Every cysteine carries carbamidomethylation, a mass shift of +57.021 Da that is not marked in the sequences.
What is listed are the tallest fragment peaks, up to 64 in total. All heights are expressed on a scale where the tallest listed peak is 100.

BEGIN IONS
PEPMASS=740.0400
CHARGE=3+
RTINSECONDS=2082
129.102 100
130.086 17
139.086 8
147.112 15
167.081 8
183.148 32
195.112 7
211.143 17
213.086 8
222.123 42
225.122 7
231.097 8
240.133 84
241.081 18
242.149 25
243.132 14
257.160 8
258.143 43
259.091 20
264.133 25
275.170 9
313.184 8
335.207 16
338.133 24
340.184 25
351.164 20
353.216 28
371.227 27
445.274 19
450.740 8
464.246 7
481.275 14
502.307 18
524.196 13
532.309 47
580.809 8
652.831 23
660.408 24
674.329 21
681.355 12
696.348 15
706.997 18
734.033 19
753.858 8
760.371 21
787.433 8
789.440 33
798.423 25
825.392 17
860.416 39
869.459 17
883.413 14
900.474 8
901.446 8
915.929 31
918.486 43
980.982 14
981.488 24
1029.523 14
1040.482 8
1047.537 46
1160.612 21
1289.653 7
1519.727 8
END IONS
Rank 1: EKLQAETEELEEEKSGLQK
Certainty: very strong
Calculated mass: 2217.1012 Da
Error: -1.4 ppm
Share of listed intensity explained: 68%
Organism: Homo sapiens
Precursor neutral mass: 2217.098 Da
Fragment annotation: {"129.102": "y1-H2O", "130.086": "y1-NH3", "147.112": "y1", "213.086": "internal ET-H2O", "225.122": "internal EL-H2O", "231.097": "internal ET", "240.133": "b2-H2O", "241.081": "internal EE-H2O", "242.149": "internal LQ", "243.132": "internal EL", "257.160": "y2-H2O", "258.143": "b2", "259.091": "internal EE", "275.170": "y2", "313.184": "internal LQA", "353.216": "b3-H2O", "371.227": "b3", "445.274": "y4", "450.740": "y8-H2O^2", "481.275": "b4-H2O", "532.309": "y5", "580.809": "y10^2", "660.408": "y6", "681.355": "b6-H2O", "734.033": "precursor-H2O^3", "760.371": "y13^2", "789.440": "y7", "860.416": "y15^2", "900.474": "y8-H2O", "901.446": "y8-NH3", "915.929": "b16^2", "918.486": "y8", "980.982": "y17^2", "981.488": "y17^2+i", "1029.523": "y9-H2O", "1040.482": "b9-H2O", "1047.537": "y9", "1160.612": "y10", "1289.653": "y11", "1519.727": "y13"}

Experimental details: This one is from Homo sapiens. The data were collected using HCD fragmentation.